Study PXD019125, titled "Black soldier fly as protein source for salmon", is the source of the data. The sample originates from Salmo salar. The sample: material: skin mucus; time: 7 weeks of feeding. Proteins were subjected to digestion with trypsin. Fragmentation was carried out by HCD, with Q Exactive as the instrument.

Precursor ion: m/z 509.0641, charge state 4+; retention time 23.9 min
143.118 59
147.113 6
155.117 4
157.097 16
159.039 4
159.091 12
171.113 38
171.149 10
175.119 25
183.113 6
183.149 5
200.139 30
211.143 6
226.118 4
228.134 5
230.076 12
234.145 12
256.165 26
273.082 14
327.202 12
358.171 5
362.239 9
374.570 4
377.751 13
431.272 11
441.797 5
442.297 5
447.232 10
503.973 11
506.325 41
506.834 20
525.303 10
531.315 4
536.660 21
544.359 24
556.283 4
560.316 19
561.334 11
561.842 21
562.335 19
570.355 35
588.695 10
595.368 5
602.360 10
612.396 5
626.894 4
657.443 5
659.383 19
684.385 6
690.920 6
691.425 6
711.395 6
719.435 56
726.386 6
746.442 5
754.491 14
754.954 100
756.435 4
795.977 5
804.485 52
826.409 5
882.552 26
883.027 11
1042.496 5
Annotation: 143.118 -> a2 | 157.097 -> int VG | 171.113 -> b2 | 175.119 -> y1 | 183.149 -> int PI-CO | 200.139 -> int KA | 211.143 -> int PI | 228.134 -> int VAG | 256.165 -> int VVG | 327.202 -> b4 | 377.751 -> y7(2+) | 431.272 -> y4 | 441.797 -> y8(2+) | 442.297 -> y8(2+) M+1 | 536.660 -> y16(3+) | 544.359 -> y5 | 588.695 -> y18(3+) | 657.443 -> y6 | 690.920 -> y13(2+) | 691.425 -> y13(2+) M+1 | 719.435 -> y14(2+) | 746.442 -> y15-NH3(2+) | 754.491 -> y7 | 754.954 -> y15(2+) | 795.977 -> y16-NH3(2+) | 804.485 -> y16(2+)
Shortlist:
1. AVVGVVAGGGRIDKPILKAGR (high)
Modified residues: none
Monoisotopic mass: 2032.2269 Da
Error: +0.2 ppm
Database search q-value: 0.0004
Residues the ladder does not order: A1-V2, G9-D13, K18-G20